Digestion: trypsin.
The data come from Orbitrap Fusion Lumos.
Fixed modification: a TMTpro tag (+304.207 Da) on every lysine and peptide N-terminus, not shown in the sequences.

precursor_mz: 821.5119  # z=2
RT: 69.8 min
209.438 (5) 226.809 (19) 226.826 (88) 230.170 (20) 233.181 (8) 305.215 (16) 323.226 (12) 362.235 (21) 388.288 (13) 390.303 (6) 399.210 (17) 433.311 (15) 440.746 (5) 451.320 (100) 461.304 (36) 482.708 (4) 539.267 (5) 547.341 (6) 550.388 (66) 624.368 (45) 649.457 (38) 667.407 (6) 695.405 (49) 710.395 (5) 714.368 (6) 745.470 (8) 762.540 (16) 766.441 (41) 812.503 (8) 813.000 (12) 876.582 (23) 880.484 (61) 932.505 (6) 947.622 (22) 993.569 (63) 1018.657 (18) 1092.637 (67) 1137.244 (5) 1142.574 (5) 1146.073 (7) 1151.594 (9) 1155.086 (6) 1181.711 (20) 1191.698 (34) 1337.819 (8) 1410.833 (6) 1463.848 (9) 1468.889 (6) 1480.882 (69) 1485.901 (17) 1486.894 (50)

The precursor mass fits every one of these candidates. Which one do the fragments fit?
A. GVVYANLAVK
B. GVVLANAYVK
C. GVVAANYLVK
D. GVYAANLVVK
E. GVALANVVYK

D - GVYAANLVVK. Matching b and y ions: 7 for A, 7 for B, 7 for C, 17 for D and 5 for E.

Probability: 99%
Peak annotations: y1 (451.320), b8 (1092.637), y2 (550.388), b7 (993.569), b6 (880.484), b4 (695.405), b3 (624.368), b5 (766.441), y3 (649.457), b2 (461.304), b9 (1191.698), y5 (876.582), y6 (947.622), b1 (362.235), y8 (1181.711), y7 (1018.657), whole tag (305.215), y4 (762.540), a2 (433.311), precursor-NH3²⁺ (813.000), precursor-H2O²⁺ (812.503), a4 (667.407)